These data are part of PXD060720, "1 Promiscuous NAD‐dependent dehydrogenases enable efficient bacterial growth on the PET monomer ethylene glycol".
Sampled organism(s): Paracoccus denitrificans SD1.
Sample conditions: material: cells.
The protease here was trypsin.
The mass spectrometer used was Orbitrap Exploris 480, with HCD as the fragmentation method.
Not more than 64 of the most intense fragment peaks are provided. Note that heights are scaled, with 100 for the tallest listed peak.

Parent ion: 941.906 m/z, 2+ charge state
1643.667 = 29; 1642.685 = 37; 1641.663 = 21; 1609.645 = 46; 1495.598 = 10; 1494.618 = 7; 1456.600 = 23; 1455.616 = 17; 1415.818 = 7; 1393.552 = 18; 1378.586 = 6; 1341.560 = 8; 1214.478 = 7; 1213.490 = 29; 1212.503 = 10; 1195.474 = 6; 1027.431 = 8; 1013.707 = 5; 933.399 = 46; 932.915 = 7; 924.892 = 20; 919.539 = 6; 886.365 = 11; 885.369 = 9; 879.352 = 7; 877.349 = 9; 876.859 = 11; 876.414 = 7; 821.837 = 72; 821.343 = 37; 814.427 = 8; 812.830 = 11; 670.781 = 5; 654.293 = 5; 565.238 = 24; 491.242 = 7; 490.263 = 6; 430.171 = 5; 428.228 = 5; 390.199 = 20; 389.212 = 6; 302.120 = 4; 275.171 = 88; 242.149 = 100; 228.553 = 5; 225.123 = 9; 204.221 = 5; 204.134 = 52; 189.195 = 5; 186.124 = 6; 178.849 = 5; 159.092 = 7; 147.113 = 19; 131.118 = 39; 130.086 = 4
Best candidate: LQWDQGEEGEAQTNAGK + a sodium ion in place of a proton (+21.982 Da) (site open), highly likely, 90%
Species: Paracoccus denitrificans; Observed mass: 1881.797 Da
Matched peaks: y1-NH3 130.086; y1 147.113; W immonium 159.092; y2-H2O 186.124; y2 204.134; b2-NH3 225.123; b2 242.149; y3 275.171; y4 389.212; b3 428.228; int(QWD) 430.171; y5 490.263; b5-NH3 654.293; y13++ 670.781; y15-NH3++ 812.830; y15++ 821.343; y15++ isotope 821.837; y16-NH3++ 876.859; b7 879.352; y16++ 885.369; prec-H2O++ 932.915; prec-NH3++ 933.399; y12-NH3 1195.474; y12 1212.503; b12 1393.552; y14 1455.616; b13 1494.618; y15 1641.663